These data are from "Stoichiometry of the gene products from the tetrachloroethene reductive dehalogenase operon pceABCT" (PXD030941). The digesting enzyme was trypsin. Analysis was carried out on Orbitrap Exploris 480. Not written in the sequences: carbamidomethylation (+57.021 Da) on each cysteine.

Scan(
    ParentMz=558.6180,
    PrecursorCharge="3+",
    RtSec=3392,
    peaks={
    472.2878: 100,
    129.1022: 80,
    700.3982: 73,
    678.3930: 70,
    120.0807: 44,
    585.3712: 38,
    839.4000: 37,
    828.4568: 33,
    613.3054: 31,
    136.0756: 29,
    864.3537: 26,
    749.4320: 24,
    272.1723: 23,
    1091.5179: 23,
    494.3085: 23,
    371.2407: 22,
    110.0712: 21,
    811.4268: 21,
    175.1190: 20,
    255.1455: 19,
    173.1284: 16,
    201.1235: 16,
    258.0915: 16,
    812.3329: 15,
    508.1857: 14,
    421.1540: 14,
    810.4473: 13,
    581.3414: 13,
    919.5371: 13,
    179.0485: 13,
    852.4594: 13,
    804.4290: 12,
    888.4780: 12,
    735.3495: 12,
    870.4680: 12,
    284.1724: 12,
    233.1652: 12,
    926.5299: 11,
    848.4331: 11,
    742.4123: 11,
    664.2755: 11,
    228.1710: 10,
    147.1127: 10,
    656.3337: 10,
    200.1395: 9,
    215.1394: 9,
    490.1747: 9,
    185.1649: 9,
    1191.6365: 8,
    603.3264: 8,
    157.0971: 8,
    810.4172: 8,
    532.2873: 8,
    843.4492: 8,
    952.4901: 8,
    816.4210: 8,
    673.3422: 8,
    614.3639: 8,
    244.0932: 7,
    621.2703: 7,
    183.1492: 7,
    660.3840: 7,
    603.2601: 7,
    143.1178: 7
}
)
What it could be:
* IFSMEM[Oxidation]GIAPSPIHK [55%]
* IFSM[Oxidation]EMGIAPSPIHK [45%]
The fragments leave the site open.
Annotation for the first candidate:
imm(H) 110.0712
imm(F) 120.0807
y(1)-H2O 129.1022
y(1) 147.1127
a(2) 233.1652
y(2) 284.1724
y(4) 494.3085
internal-PSPIH 532.2873
y(5) 581.3414
y(6)-H2O 660.3840
y(6) 678.3930
y(7) 749.4320
b(7) 812.3329
y(9) 919.5371
Likely interfering peptide: VKPCYSIQDITVPR (3+, m/z 559.30): y(1) 175.1190, b(2) 228.1710, y(2) 272.1723, y(3) 371.2407, y(4) 472.2878, y(5) 585.3712, y(6) 700.3982, b(6) 735.3495, y(7) 828.4568, b(7) 848.4331, b(9) 1091.5179, y(10) 1191.6365